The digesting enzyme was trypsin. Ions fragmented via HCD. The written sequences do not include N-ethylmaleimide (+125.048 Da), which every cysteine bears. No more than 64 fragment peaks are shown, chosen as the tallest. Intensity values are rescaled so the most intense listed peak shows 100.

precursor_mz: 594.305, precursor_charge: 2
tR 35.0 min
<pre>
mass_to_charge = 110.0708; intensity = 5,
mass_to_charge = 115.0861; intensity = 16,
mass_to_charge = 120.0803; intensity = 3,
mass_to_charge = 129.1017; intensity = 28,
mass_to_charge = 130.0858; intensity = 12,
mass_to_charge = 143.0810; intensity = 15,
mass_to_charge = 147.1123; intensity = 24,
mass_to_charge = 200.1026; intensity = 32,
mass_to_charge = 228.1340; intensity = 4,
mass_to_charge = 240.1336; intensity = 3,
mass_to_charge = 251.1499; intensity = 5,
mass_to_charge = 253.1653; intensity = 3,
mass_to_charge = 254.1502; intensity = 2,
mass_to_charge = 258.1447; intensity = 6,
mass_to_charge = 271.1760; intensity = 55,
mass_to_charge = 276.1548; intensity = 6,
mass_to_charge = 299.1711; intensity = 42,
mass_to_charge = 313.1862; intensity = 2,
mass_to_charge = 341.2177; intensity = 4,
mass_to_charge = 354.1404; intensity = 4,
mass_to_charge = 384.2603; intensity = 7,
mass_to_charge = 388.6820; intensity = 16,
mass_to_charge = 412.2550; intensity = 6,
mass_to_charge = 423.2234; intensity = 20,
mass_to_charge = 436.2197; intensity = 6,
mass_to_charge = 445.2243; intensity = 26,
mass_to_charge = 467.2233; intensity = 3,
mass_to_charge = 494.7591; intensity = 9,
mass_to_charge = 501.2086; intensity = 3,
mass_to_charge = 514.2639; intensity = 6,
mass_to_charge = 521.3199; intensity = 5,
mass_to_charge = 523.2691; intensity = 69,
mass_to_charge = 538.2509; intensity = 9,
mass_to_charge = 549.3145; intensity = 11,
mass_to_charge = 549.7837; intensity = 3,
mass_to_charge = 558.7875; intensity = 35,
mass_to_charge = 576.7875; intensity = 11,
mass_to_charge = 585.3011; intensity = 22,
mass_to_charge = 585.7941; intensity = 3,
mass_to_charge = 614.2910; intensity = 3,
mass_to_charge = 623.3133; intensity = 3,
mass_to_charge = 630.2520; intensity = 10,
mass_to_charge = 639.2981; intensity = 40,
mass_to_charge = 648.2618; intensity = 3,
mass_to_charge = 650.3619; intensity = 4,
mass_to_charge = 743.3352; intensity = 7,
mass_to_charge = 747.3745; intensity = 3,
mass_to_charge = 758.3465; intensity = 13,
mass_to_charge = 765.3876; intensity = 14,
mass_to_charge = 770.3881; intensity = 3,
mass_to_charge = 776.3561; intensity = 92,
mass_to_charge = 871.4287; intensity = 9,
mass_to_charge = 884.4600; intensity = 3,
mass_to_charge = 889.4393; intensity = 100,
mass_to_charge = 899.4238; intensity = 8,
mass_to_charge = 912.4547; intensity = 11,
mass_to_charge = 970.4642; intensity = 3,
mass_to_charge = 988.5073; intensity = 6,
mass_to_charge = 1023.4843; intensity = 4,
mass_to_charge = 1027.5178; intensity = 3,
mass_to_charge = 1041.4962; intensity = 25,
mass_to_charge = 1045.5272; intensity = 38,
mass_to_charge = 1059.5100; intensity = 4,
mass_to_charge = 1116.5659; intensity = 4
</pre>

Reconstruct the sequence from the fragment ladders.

The precursor m/z of 594.305 at charge 2+ translates to a neutral mass of 1186.595 Da.

y series | from C-terminus | start H2O + H+ (19.018):
y1 147.1123: +128.0945 = K
y2 276.1548: +129.0425 = E
y3 423.2234: +147.0686 = F
y4 538.2509: +115.0275 = D
y5 639.2981: +101.0472 = T
y6 776.3561: +137.0580 = H
y7 889.4393: +113.0832 = L/I
y8 988.5073: +99.0680 = V
y9 1045.5272: +57.0199 = G
y10 1116.5659: +71.0387 = A
Interval from the last y ion to the full peptide (MH+): 71.04 = A

Series: b; read from: N-terminus; start: a proton (1.007):
b2 143.0810: +142.0737 = a mass that would fit A + A
b3 200.1026: +57.0216 = G
b4 299.1711: +99.0685 = V
b5 412.2550: +113.0839 = L/I
b6 549.3145: +137.0595 = H
b7 650.3619: +101.0474 = T
b8 765.3876: +115.0257 = D
b9 912.4547: +147.0671 = F
b10 1041.4962: +129.0415 = E
What remains between the final b ion and the whole peptide (MH+, less water)? 128.10 = K

Matched to AAGVIHTDFEK, 1186.598 Da calc. The ladders do not distinguish L from I.

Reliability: near certain, 99%
Peak labels:
immonium H	110.0708
a2	115.0861
immonium F	120.0803
y1-H2O	129.1017
y1-NH3	130.0858
b2	143.0810
y1	147.1123
b3	200.1026
int AGV	228.1340
int IH	251.1499
y2-H2O	258.1447
a4	271.1760
y2	276.1548
b4	299.1711
int AGVI	341.2177
int HTD	354.1404
a5	384.2603
y6++	388.6820
b5	412.2550
y3	423.2234
y7-H2O++	436.2197
y7++	445.2243
int IHTD	467.2233
y8++	494.7591
int HTDF	501.2086
y9-H2O++	514.2639
a6	521.3199
y9++	523.2691
y4	538.2509
b6	549.3145
y10-H2O++	549.7837
y10++	558.7875
parent-H2O++	585.3011
parent-NH3++	585.7941
y5	639.2981
b7	650.3619
b8-H2O	747.3745
y6-H2O	758.3465
b8	765.3876
y6	776.3561
y7-H2O	871.4287
a9	884.4600
y7	889.4393
b9	912.4547
y8	988.5073
b10-H2O	1023.4843
y9-H2O	1027.5178
b10	1041.4962
y9	1045.5272
y10	1116.5659